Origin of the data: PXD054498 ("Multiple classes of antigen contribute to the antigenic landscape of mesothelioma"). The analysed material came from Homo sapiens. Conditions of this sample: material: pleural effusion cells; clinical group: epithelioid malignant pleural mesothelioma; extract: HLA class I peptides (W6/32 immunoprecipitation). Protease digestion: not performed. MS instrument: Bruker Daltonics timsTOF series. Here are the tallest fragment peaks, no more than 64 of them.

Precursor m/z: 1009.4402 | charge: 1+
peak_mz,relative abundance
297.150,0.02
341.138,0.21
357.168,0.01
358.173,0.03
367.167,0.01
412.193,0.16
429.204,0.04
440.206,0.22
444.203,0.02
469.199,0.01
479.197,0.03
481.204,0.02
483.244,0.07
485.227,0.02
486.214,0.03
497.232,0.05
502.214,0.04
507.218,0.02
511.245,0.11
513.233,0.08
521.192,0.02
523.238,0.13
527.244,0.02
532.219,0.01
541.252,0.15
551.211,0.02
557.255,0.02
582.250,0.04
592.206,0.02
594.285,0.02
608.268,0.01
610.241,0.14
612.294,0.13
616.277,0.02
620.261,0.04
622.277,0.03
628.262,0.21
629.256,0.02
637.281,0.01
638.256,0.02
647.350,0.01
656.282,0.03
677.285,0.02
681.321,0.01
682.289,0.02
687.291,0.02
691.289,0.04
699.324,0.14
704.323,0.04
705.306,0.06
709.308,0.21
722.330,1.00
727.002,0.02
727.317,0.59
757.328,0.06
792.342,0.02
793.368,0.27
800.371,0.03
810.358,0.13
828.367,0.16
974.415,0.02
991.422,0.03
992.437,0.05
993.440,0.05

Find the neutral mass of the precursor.
From (m/z − 1.00728) × 1 we get 1008.433 Da.

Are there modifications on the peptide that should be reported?
None.

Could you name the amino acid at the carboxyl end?
Tyrosine, symbol Y.

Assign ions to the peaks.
[(497.232, "y4"), (722.330, "y6"), (793.368, "y7"), (513.233, "b5"), (628.262, "b6"), (727.317, "b7"), (828.367, "b8"), (479.197, "y4-18"), (608.268, "y5-17"), (704.323, "y6-18"), (705.306, "y6-17"), (367.167, "b4-18"), (610.241, "b6-18"), (709.308, "b7-18"), (810.358, "b8-18"), (485.227, "a5"), (699.324, "a7"), (800.371, "a8"), (991.422, "p-18"), (992.437, "p-17"), (297.150, "internal APQ"), (341.138, "internal PQD"), (440.206, "internal PQDV"), (444.203, "internal QDVT"), (541.252, "internal PQDVT"), (629.256, "b6 13C"), (993.440, "p-17 13C")]

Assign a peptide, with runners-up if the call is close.
SEAPQDVTY [confident, 99%]

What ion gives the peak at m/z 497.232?
The identity of the m/z 497.232 peak is y4: the last 4 residues (DVTY), charge 1+.

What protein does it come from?
Leukocyte immunoglobulin-like receptor subfamily B member 1 (LILRB1, Q8NHL6), residues 606 to 614; number of other genes with the same peptide: 3.

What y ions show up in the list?
y4, y6 and y7.